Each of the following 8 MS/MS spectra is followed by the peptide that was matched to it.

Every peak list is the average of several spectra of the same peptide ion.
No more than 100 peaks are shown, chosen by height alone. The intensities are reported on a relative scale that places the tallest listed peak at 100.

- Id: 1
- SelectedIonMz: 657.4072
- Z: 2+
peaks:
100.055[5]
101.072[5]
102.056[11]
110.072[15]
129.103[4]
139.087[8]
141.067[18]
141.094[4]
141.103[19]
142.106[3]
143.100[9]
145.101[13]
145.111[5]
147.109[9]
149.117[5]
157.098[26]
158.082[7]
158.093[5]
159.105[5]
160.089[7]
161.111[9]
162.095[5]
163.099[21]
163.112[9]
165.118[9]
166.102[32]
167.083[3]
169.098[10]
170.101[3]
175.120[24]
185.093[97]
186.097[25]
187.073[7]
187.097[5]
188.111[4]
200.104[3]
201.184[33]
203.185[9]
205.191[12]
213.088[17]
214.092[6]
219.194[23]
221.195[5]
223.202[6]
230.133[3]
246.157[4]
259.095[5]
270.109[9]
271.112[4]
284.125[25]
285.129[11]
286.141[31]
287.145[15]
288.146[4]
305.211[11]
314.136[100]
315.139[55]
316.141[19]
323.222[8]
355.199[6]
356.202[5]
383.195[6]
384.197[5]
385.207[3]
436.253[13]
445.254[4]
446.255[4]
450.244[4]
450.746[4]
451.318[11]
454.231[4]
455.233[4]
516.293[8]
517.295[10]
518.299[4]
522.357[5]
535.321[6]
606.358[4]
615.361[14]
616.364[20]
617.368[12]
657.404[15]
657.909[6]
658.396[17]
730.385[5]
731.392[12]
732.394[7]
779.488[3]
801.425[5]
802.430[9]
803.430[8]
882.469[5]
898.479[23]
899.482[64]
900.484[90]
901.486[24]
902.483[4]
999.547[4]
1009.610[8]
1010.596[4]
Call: [iTRAQ8plex]-MVASVAK[iTRAQ8plex] (confidence 90%)
Residues whose order the peaks leave open: S4-V5
Peak labels: {"305.211": "cleaved tag", "436.253": "b1", "451.318": "y1", "522.357": "y2", "535.321": "b2", "606.358": "b3", "657.404": "prec++", "657.909": "prec++ M+1", "779.488": "y5"}

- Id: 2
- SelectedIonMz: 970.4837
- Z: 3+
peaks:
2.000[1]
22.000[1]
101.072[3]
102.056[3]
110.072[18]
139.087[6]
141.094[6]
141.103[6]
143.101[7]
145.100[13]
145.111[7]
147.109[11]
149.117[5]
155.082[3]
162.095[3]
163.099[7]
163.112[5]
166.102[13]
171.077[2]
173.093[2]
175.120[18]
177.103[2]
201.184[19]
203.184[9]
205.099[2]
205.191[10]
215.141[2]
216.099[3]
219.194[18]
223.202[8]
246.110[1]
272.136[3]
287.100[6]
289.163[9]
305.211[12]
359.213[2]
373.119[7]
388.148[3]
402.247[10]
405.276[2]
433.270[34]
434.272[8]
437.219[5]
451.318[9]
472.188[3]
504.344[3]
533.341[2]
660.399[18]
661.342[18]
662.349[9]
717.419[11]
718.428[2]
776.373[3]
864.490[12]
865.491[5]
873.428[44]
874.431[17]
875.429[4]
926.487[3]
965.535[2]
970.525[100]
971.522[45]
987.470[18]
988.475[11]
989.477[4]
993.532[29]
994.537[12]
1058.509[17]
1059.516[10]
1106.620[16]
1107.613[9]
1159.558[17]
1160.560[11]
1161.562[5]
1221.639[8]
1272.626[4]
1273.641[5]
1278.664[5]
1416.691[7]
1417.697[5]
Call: [iTRAQ8plex]-QVQGFEIN[Deamidated]GNTGSLTANPDC[Carbamidomethyl]VINR (confidence 98%)
Residues whose order the peaks leave open: V2-Q3, N10-T11, G12-S13, C20-V21
Peak labels: {"101.072": "imm(Q)", "102.056": "imm(E)", "145.100": "int. TA-CO", "155.082": "int. TA-H2O", "173.093": "int. TA", "175.120": "y1", "177.103": "int. GF-CO", "205.099": "int. GF", "215.141": "int. LT", "216.099": "int. NT", "246.110": "int. TGS", "272.136": "y2-NH3", "287.100": "int. N[Deamidated]GN", "289.163": "y2", "305.211": "cleaved tag", "373.119": "int. PDC[Carbamidomethyl]", "388.148": "int. N[Deamidated]GNT", "402.247": "y3", "405.276": "a1", "433.270": "b1", "434.272": "b1 M+1", "437.219": "y7++", "472.188": "int. PDC[Carbamidomethyl]V", "504.344": "a2", "660.399": "b3", "661.342": "y5", "662.349": "y5 M+1", "717.419": "b4", "718.428": "b4 M+1", "776.373": "y6", "864.490": "b5", "865.491": "b5 M+1", "873.428": "y7", "874.431": "y7 M+1", "875.429": "y7 M+2", "965.535": "a6", "987.470": "y8", "988.475": "y8 M+1", "989.477": "y8 M+2", "993.532": "b6", "994.537": "b6 M+1", "1058.509": "y9", "1059.516": "y9 M+1", "1106.620": "b7", "1107.613": "b7 M+1", "1159.558": "y10", "1160.560": "y10 M+1", "1161.562": "y10 M+2", "1221.639": "b8", "1272.626": "y11", "1273.641": "y11 M+1", "1278.664": "b9", "1416.691": "y13", "1417.697": "y13 M+1"}

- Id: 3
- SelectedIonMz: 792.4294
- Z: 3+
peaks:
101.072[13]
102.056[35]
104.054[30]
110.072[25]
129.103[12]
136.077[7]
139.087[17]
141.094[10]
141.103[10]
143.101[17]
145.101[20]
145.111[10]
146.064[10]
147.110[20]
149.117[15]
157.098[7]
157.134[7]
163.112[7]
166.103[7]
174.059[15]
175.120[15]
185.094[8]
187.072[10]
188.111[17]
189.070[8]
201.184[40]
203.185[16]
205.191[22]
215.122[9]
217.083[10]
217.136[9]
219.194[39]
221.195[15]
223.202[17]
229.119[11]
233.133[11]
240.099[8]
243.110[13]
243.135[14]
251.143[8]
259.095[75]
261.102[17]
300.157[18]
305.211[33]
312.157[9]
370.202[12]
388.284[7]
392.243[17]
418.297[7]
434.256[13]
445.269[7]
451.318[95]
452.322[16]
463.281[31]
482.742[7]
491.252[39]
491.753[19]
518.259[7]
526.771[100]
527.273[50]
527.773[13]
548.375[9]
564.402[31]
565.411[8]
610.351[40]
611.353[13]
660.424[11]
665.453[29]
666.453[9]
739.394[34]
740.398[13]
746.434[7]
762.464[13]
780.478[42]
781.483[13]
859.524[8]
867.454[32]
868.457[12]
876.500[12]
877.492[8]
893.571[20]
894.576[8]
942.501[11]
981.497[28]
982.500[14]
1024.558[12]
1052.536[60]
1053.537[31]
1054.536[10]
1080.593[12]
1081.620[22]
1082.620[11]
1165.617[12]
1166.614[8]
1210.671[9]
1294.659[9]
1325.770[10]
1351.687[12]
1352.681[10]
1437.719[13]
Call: [iTRAQ8plex]-SAFEQNALEGMLDTLK[iTRAQ8plex] (confidence 99%)
Residues whose order the peaks leave open: none
Peak labels: {"101.072": "imm(Q)", "102.056": "imm(E)", "104.054": "imm(M)", "300.157": "int. LEG", "305.211": "cleaved tag", "392.243": "b1", "445.269": "b2-H2O", "451.318": "y1", "452.322": "y1 M+1", "463.281": "b2", "564.402": "y2", "565.411": "y2 M+1", "610.351": "b3", "611.353": "b3 M+1", "665.453": "y3", "666.453": "y3 M+1", "739.394": "b4", "740.398": "b4 M+1", "762.464": "y4-H2O", "780.478": "y4", "781.483": "y4 M+1", "867.454": "b5", "868.457": "b5 M+1", "893.571": "y5", "894.576": "y5 M+1", "981.497": "b6", "982.500": "b6 M+1", "1052.536": "b7", "1053.537": "b7 M+1", "1054.536": "b7 M+2", "1081.620": "y7", "1082.620": "y7 M+1", "1165.617": "b8", "1166.614": "b8 M+1", "1210.671": "y8", "1294.659": "b9", "1351.687": "b10", "1352.681": "b10 M+1"}

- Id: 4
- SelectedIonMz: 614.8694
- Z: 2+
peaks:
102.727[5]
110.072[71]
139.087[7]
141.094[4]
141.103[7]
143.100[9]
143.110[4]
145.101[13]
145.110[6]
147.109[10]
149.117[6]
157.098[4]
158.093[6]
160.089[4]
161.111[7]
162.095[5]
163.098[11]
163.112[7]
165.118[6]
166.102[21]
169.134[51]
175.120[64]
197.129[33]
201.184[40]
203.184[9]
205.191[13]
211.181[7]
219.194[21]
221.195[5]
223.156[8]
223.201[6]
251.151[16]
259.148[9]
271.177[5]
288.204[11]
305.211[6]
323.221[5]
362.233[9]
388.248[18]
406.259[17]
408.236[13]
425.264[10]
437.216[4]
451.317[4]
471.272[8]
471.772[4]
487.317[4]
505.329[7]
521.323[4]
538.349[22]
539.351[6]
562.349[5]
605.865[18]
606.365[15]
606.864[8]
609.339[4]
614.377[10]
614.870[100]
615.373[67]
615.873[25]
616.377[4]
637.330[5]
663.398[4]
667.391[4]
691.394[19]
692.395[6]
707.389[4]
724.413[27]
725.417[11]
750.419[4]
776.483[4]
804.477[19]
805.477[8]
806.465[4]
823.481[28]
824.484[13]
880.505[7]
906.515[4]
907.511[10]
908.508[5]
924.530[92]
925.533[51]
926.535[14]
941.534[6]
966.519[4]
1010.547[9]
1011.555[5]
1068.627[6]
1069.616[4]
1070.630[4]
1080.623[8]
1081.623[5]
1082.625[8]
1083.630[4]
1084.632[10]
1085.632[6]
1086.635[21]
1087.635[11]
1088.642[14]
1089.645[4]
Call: [iTRAQ8plex]-TVGELHLR (confidence 99%)
Residues whose order the peaks leave open: none
Peak labels: {"110.072": "imm(H)", "158.093": "y1-NH3", "175.120": "y1", "271.177": "y2-NH3", "288.204": "y2", "305.211": "cleaved tag", "406.259": "b1", "408.236": "y3-NH3", "425.264": "y3", "437.216": "int. GELH", "471.272": "b6++", "471.772": "b6++ M+1", "487.317": "b2-H2O", "505.329": "b2", "521.323": "y4-NH3", "538.349": "y4", "539.351": "y4 M+1", "562.349": "b3", "605.865": "prec-H2O++", "606.365": "prec-H2O++ M+1", "606.864": "prec-H2O++ M+2", "614.870": "prec++", "615.373": "prec++ M+1", "615.873": "prec++ M+2", "616.377": "prec++ M+3", "663.398": "a4", "667.391": "y5", "691.394": "b4", "692.395": "b4 M+1", "707.389": "y6-NH3", "724.413": "y6", "725.417": "y6 M+1", "776.483": "a5", "804.477": "b5", "805.477": "b5 M+1", "806.465": "y7-NH3", "823.481": "y7", "824.484": "y7 M+1", "941.534": "b6"}

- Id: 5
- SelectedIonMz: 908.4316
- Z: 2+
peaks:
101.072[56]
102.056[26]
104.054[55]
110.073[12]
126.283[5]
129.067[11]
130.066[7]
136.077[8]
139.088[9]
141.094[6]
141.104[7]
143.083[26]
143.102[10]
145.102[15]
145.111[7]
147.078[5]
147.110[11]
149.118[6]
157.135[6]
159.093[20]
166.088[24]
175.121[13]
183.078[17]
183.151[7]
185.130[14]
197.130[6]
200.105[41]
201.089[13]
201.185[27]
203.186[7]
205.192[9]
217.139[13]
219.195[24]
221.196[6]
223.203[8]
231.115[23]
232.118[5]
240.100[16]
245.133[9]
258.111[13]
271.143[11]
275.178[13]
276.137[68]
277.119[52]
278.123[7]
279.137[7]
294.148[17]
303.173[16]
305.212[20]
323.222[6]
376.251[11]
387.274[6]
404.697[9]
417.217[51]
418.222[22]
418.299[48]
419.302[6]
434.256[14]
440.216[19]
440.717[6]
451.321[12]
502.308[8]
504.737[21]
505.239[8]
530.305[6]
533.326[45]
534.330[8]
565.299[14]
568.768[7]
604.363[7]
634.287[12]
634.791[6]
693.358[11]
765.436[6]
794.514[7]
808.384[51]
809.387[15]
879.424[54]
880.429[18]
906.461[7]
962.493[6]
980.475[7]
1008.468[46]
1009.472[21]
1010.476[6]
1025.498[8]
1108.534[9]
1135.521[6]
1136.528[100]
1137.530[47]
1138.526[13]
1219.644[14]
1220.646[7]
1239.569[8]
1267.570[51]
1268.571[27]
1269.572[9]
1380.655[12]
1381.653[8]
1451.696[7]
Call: [iTRAQ8plex]-LDC[Carbamidomethyl]DAEQMIAAQF (confidence 99%)
Residues whose order the peaks leave open: none
Peak labels: {"101.072": "imm(Q)", "102.056": "imm(E)", "104.054": "imm(M)", "166.088": "y1", "271.143": "int. AAQ", "276.137": "y2-H2O", "277.119": "y2-NH3", "278.123": "y2-NH3 M+1", "294.148": "y2", "305.212": "cleaved tag", "418.299": "b1", "419.302": "b1 M+1", "533.326": "b2", "534.330": "b2 M+1", "693.358": "b3", "808.384": "b4", "809.387": "b4 M+1", "879.424": "b5", "880.429": "b5 M+1", "980.475": "a6", "1008.468": "b6", "1009.472": "b6 M+1", "1010.476": "b6 M+2", "1108.534": "a7", "1136.528": "b7", "1137.530": "b7 M+1", "1138.526": "b7 M+2", "1239.569": "a8", "1267.570": "b8", "1268.571": "b8 M+1", "1269.572": "b8 M+2", "1380.655": "b9", "1381.653": "b9 M+1", "1451.696": "b10"}

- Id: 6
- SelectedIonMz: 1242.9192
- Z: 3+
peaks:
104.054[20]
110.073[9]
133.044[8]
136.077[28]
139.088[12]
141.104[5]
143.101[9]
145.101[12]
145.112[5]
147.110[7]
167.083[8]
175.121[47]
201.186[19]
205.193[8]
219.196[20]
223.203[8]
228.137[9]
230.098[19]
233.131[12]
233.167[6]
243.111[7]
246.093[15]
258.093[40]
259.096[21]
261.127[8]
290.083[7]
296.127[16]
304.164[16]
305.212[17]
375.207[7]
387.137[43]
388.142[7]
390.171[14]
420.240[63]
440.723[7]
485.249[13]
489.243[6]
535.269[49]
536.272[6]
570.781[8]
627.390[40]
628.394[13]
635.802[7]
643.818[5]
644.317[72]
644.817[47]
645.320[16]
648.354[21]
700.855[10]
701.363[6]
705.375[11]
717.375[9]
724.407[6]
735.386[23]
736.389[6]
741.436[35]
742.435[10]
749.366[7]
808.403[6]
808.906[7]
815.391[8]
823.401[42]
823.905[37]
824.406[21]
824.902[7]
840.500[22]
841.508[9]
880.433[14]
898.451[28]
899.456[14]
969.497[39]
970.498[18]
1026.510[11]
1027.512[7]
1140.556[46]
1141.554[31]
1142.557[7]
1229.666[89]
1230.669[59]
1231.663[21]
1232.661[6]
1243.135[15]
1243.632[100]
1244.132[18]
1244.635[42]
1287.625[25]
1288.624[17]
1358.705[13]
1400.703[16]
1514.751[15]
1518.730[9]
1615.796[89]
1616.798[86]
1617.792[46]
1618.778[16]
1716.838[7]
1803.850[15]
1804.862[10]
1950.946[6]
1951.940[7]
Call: [iTRAQ8plex]-N[Deamidated]DLSYAGNFLNMMFSTPC[Carbamidomethyl]EPYEVNPILER (confidence 99%)
Residues whose order the peaks leave open: P20-E22, P25-L27
Peak labels: {"104.054": "imm(M)", "133.044": "imm(C(cam))", "136.077": "imm(Y)", "175.121": "y1", "228.137": "int. LN", "230.098": "int. PC[Carbamidomethyl]-CO", "233.131": "int. PY-CO", "243.111": "int. AGN", "246.093": "int. NM", "258.093": "int. PC[Carbamidomethyl]", "261.127": "int. PY", "290.083": "int. C[Carbamidomethyl]E", "304.164": "y2", "305.212": "cleaved tag", "375.207": "int. NFL", "387.137": "int. PC[Carbamidomethyl]E", "388.142": "int. PC[Carbamidomethyl]E M+1", "390.171": "int. EPY", "420.240": "b1", "489.243": "int. NFLN", "535.269": "b2", "536.272": "b2 M+1", "627.390": "y5", "628.394": "y5 M+1", "648.354": "b3", "717.375": "b4-H2O", "724.407": "y6-NH3", "735.386": "b4", "736.389": "b4 M+1", "741.436": "y6", "742.435": "y6 M+1", "808.403": "y13++", "808.906": "y13++ M+1", "840.500": "y7", "841.508": "y7 M+1", "880.433": "b5-H2O", "898.451": "b5", "899.456": "b5 M+1", "969.497": "b6", "970.498": "b6 M+1", "1026.510": "b7", "1027.512": "b7 M+1", "1140.556": "b8", "1141.554": "b8 M+1", "1142.557": "b8 M+2", "1229.666": "y10", "1230.669": "y10 M+1", "1231.663": "y10 M+2", "1232.661": "y10 M+3", "1287.625": "b9", "1288.624": "b9 M+1", "1358.705": "y11", "1400.703": "b10", "1514.751": "b11", "1518.730": "y12", "1615.796": "y13", "1616.798": "y13 M+1", "1617.792": "y13 M+2", "1618.778": "y13 M+3", "1716.838": "y14", "1803.850": "y15", "1804.862": "y15 M+1", "1950.946": "y16", "1951.940": "y16 M+1"}

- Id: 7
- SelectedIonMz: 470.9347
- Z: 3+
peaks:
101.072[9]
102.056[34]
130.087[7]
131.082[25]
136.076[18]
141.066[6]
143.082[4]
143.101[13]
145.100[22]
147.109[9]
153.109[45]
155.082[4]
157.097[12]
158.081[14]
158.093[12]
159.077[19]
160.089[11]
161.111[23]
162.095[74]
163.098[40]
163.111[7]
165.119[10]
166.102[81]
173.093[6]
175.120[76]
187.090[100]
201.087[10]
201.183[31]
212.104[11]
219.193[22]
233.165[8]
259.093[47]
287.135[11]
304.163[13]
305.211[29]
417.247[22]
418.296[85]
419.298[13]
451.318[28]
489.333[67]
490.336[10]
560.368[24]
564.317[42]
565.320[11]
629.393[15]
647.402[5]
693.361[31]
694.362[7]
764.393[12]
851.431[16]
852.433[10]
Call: [iTRAQ8plex]-LAASAEFIER (confidence 99%)
Residues whose order the peaks leave open: none
Peak labels: {"102.056": "imm(E)", "158.093": "y1-NH3", "175.120": "y1", "287.135": "y2-NH3", "304.163": "y2", "305.211": "cleaved tag", "417.247": "y3", "418.296": "b1", "419.298": "b1 M+1", "489.333": "b2", "490.336": "b2 M+1", "560.368": "b3", "564.317": "y4", "565.320": "y4 M+1", "629.393": "b4-H2O", "647.402": "b4", "693.361": "y5", "694.362": "y5 M+1", "764.393": "y6", "851.431": "y7", "852.433": "y7 M+1"}

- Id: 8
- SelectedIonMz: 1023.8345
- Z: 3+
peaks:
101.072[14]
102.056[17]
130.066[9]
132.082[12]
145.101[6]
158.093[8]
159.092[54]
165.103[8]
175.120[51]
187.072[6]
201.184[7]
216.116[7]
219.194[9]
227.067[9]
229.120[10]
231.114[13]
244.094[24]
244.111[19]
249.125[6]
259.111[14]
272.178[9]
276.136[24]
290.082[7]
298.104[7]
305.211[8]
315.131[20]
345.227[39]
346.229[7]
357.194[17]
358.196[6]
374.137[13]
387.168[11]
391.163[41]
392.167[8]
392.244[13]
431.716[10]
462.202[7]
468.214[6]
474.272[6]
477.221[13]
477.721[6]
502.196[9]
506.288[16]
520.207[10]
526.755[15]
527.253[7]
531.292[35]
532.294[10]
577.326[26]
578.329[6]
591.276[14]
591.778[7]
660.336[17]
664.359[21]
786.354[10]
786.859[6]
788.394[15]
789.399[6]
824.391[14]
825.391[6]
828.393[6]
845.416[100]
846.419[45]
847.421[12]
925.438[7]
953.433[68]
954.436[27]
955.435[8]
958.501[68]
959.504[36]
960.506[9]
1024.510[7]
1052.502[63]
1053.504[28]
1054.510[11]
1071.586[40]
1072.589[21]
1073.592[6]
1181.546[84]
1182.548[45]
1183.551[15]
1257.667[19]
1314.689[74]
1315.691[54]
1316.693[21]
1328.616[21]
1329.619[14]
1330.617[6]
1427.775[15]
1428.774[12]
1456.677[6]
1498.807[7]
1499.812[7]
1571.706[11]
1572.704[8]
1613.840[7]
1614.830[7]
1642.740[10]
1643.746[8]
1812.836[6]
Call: [iTRAQ8plex]-SNASC[Carbamidomethyl]EVEFQDAIGWLLGQEGEGIR (confidence 99%)
Residues whose order the peaks leave open: G23-I24
Peak labels: {"101.072": "imm(Q)", "102.056": "imm(E)", "158.093": "y1-NH3", "159.092": "imm(W)", "175.120": "y1", "187.072": "int. DA", "216.116": "int. GW-CO", "229.120": "int. EV", "244.094": "int. QD", "244.111": "int. GW", "276.136": "int. FQ", "290.082": "int. C[Carbamidomethyl]E", "305.211": "cleaved tag", "315.131": "int. QDA", "345.227": "y3", "346.229": "y3 M+1", "357.194": "int. IGW", "358.196": "int. IGW M+1", "391.163": "int. FQD", "392.167": "int. FQD M+1", "392.244": "b1", "462.202": "int. FQDA", "474.272": "y4", "506.288": "b2", "520.207": "int. EFQD", "531.292": "y5", "532.294": "y5 M+1", "577.326": "b3", "578.329": "b3 M+1", "660.336": "y6", "664.359": "b4", "788.394": "y7", "789.399": "y7 M+1", "824.391": "b5", "825.391": "b5 M+1", "828.393": "y8-NH3", "845.416": "y8", "846.419": "y8 M+1", "847.421": "y8 M+2", "925.438": "a6", "953.433": "b6", "954.436": "b6 M+1", "955.435": "b6 M+2", "958.501": "y9", "959.504": "y9 M+1", "960.506": "y9 M+2", "1024.510": "a7", "1052.502": "b7", "1053.504": "b7 M+1", "1054.510": "b7 M+2", "1071.586": "y10", "1072.589": "y10 M+1", "1073.592": "y10 M+2", "1181.546": "b8", "1182.548": "b8 M+1", "1183.551": "b8 M+2", "1257.667": "y11", "1314.689": "y12", "1315.691": "y12 M+1", "1316.693": "y12 M+2", "1328.616": "b9", "1329.619": "b9 M+1", "1330.617": "b9 M+2", "1427.775": "y13", "1428.774": "y13 M+1", "1456.677": "b10", "1498.807": "y14", "1499.812": "y14 M+1", "1571.706": "b11", "1572.704": "b11 M+1", "1613.840": "y15", "1614.830": "y15 M+1", "1642.740": "b12", "1643.746": "b12 M+1", "1812.836": "b14"}

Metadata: Source species: Escherichia coli. MS2 fragmentation method: HCD.